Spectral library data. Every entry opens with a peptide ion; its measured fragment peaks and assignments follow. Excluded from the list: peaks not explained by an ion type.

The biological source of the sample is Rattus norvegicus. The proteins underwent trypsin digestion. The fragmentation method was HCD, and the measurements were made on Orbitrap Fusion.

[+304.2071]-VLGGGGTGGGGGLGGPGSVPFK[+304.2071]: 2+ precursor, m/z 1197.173
<peak mz="305.214" i="13"/> "whole tag"
<peak mz="376.288" i="16"/> "a1"
<peak mz="404.283" i="34"/> "b1"
<peak mz="451.320" i="42"/> "y1"
<peak mz="489.373" i="3"/> "a2"
<peak mz="517.367" i="18"/> "b2"
<peak mz="574.388" i="7"/> "b3"
<peak mz="598.389" i="4"/> "y2"
<peak mz="631.409" i="6"/> "b4"
<peak mz="688.431" i="5"/> "b5"
<peak mz="695.441" i="100"/> "y3"
<peak mz="745.453" i="6"/> "b6"
<peak mz="794.509" i="7"/> "y4"
<peak mz="846.501" i="6"/> "b7"
<peak mz="903.520" i="4"/> "b8"
<peak mz="960.541" i="6"/> "b9"
<peak mz="1035.615" i="8"/> "y7"
<peak mz="1074.585" i="2"/> "b11"
<peak mz="1092.635" i="4"/> "y8"
<peak mz="1131.606" i="10"/> "b12"
<peak mz="1149.660" i="4"/> "y9"
<peak mz="1216.693" i="4"/> "a13"
<peak mz="1244.688" i="8"/> "b13"
<peak mz="1301.709" i="5"/> "b14"
<peak mz="1358.733" i="7"/> "b15"
<peak mz="1571.840" i="3"/> "a18"
<peak mz="1599.837" i="3"/> "b18"
Estimated probability: 0.99

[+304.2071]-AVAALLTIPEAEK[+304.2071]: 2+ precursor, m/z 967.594
<peak mz="305.214" i="23"/> "whole tag"
<peak mz="348.256" i="12"/> "a1"
<peak mz="355.233" i="5"/> "int. VAAL"
<peak mz="376.251" i="58"/> "b1"
<peak mz="447.324" i="5"/> "a2"
<peak mz="451.320" i="38"/> "y1"
<peak mz="475.320" i="49"/> "b2"
<peak mz="495.794" i="4"/> "y6(2+)"
<peak mz="546.357" i="44"/> "b3"
<peak mz="580.362" i="15"/> "y2"
<peak mz="589.399" i="10"/> "a4"
<peak mz="617.394" i="59"/> "b4"
<peak mz="651.398" i="15"/> "y3"
<peak mz="702.480" i="5"/> "a5"
<peak mz="730.477" i="64"/> "b5"
<peak mz="815.565" i="5"/> "a6"
<peak mz="843.561" i="34"/> "b6"
<peak mz="877.494" i="100"/> "y5"
<peak mz="926.598" i="37"/> "b7-18"
<peak mz="944.609" i="29"/> "b7"
<peak mz="990.577" i="11"/> "y6"
<peak mz="1039.680" i="20"/> "b8-18"
<peak mz="1091.626" i="12"/> "y7"
<peak mz="1204.709" i="6"/> "y8"
<peak mz="1388.826" i="5"/> "y10"
<peak mz="1459.867" i="6"/> "y11"
Estimated probability: 0.99

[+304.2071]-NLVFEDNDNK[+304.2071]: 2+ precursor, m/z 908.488
<peak mz="305.214" i="65"/> "whole tag"
<peak mz="419.257" i="100"/> "b1"
<peak mz="451.320" i="69"/> "y1"
<peak mz="504.346" i="30"/> "a2"
<peak mz="532.341" i="80"/> "b2"
<peak mz="565.362" i="92"/> "y2"
<peak mz="603.415" i="12"/> "a3"
<peak mz="631.409" i="64"/> "b3"
<peak mz="680.389" i="10"/> "y3"
<peak mz="778.477" i="26"/> "b4"
<peak mz="794.432" i="26"/> "y4"
<peak mz="1022.547" i="23"/> "b6"
<peak mz="1185.569" i="19"/> "y7"
<peak mz="1251.615" i="13"/> "b8"
<peak mz="1284.635" i="11"/> "y8"
Estimated probability: 0.99

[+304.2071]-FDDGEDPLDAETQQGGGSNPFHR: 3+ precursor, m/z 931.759
<peak mz="120.081" i="5"/> "imm. F"
<peak mz="175.119" i="22"/> "y1"
<peak mz="183.149" i="12"/> "int. PL-28"
<peak mz="187.071" i="7"/> "int. GE"
<peak mz="211.144" i="7"/> "int. PL"
<peak mz="213.087" i="6"/> "int. DP"
<peak mz="230.113" i="9"/> "int. TQ"
<peak mz="305.214" i="8"/> "whole tag"
<peak mz="312.178" i="12"/> "y2"
<peak mz="326.171" i="54"/> "int. DPL"
<peak mz="397.208" i="6"/> "int. PLDA"
<peak mz="441.198" i="11"/> "int. DPLD"
<peak mz="452.283" i="13"/> "b1"
<peak mz="556.298" i="26"/> "y4"
<peak mz="567.309" i="15"/> "b2"
<peak mz="682.336" i="21"/> "b3"
<peak mz="739.358" i="11"/> "b4"
<peak mz="757.374" i="6"/> "y6"
<peak mz="814.395" i="8"/> "y7"
<peak mz="868.400" i="23"/> "b5"
<peak mz="871.416" i="12"/> "y8"
<peak mz="928.437" i="45"/> "y9"
<peak mz="965.416" i="9"/> "b6-18"
<peak mz="983.427" i="100"/> "b6"
<peak mz="1039.471" i="8"/> "y10-17"
<peak mz="1056.496" i="22"/> "y10"
<peak mz="1184.554" i="10"/> "y11"
<peak mz="1285.602" i="9"/> "y12"
<peak mz="1308.589" i="7"/> "b9"
<peak mz="1414.644" i="6"/> "y13"
Estimated probability: 0.99